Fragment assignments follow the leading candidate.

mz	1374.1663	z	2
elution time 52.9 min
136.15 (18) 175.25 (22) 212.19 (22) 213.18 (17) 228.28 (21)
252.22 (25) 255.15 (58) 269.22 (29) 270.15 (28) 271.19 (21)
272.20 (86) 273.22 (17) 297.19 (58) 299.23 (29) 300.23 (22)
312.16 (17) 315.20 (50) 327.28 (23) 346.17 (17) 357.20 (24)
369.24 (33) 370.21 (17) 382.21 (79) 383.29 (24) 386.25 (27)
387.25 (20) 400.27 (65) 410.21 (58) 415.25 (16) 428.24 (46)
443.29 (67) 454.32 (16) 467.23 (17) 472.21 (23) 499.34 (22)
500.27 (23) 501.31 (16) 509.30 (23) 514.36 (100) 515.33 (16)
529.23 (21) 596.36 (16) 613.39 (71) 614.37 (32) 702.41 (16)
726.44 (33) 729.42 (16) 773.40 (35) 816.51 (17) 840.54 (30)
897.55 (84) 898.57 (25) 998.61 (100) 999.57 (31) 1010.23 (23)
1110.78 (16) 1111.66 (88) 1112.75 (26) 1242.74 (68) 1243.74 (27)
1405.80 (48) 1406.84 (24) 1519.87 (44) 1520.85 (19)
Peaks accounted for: 136.15 [imm(Y)], 175.25 [y1], 255.15 [y2-NH3], 272.20 [y2], 297.19 [b4-H2O], 315.20 [b4], 369.24 [y3-NH3], 386.25 [y3], 400.27 [a5], 410.21 [b5-H2O], 428.24 [b5], 443.29 [y4], 499.34 [a6], 509.30 [b6-H2O], 514.36 [y5], 515.33 [y5 iso1], 596.36 [b7-H2O or y6-NH3], 613.39 [y6], 726.44 [y7], 729.42 [b8], 840.54 [y8], 897.55 [y9], 898.57 [y9 iso1], 998.61 [y10], 999.57 [y10 iso1], 1010.23 [y19^2], 1111.66 [y11], 1112.75 [y11 iso1], 1242.74 [y12], 1243.74 [y12 iso1], 1405.80 [y13], 1406.84 [y13 iso1], 1519.87 [y14], 1520.85 [y14 iso1]
Putative IDs: {"EAGGIVSDFTGGHNYMLTGNIVAGNPR": 0.99}
Chemical formula: C118H183N35O39S; Theoretical neutral mass: 2746.3133 Da; Precursor mass error: +1.7 ppm; Explained intensity: 69%; Bond coverage: 17 of 26; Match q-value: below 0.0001; From protein: Nus factor SuhB (suhB, P0ADG6); Species: Escherichia coli; Neutral mass: 2746.318 Da; Residues the ladder does not order: E1-G4, V6-D8, F9-H13

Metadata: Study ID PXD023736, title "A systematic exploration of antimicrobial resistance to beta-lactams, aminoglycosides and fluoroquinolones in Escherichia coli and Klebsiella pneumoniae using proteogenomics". Source organism: Escherichia coli. Clinical Escherichia coli and Klebsiella pneumoniae isolates were profiled by whole genome sequencing, broth microdilution susceptibility testing and shotgun proteomics to see which antimicrobial resistance proteins can be detected by LC-MS/MS and explain resistance to beta-lactams, aminoglycosides and fluoroquinolones. Protein abundances, including porins, were compared between resistant and susceptible isolates. Sample details: material: cell pellet; medium: Mueller-Hinton II broth; time: overnight culture. Digestion: trypsin. Note that the data were acquired on Orbitrap Fusion Lumos with HCD fragmentation. Expect fragment mass errors of up to 0.5 m/z.